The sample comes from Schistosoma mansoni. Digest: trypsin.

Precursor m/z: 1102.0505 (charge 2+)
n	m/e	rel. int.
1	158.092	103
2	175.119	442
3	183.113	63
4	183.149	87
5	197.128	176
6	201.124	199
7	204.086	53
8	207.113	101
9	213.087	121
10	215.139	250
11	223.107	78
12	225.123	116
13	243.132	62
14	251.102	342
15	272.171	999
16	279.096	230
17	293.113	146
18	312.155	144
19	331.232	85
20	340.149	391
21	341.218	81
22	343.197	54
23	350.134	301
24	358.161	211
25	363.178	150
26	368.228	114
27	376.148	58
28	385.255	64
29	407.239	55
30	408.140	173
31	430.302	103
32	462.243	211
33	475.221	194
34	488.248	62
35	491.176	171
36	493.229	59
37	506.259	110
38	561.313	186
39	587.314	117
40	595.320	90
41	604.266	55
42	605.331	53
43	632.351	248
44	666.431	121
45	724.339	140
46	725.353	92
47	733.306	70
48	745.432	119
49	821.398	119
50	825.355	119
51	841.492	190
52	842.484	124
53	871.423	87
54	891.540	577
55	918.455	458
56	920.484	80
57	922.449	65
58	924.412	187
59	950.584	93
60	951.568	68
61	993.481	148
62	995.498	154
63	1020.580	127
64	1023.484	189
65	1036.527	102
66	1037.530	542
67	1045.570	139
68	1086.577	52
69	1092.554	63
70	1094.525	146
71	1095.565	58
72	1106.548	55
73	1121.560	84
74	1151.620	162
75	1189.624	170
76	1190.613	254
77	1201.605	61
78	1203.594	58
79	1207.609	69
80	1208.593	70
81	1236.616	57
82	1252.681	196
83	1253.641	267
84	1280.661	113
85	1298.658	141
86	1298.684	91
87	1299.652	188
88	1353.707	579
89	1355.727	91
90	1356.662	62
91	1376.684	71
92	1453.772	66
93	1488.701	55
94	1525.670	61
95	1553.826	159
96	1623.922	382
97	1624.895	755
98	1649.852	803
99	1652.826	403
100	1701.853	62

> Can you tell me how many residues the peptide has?
Residues: 19.

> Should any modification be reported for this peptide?
No.

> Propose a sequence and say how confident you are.
EIDYETVTTMEPQHVVAIK
Chance of being right: 99%
Could also be: none in contention

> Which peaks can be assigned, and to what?
331.232 = y(3), 430.302 = y(4), 666.431 = y(6), 891.540 = y(8), 1020.580 = y(9), 1151.620 = y(10), 1252.681 = y(11), 1353.707 = y(12), 1553.826 = y(14), 1037.530 = y(18)²⁺, 243.132 = b(2), 358.161 = b(3), 225.123 = b(2)-H2O, 340.149 = b(3)-H2O, 733.306 = b(6)-H2O, 215.139 = a(2), 363.178 = internal PQH, 407.239 = internal HVVA, 408.140 = internal DYE, 462.243 = internal PQHV, 493.229 = internal YETV, 561.313 = internal PQHVV, 632.351 = internal PQHVVA

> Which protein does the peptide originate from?
Guanine nucleotide-binding protein subunit alpha (G4V734), residues 109 to 127.

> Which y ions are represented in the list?
y3, y4, y6, y8, y9, y10, y11, y12, y14 and y18.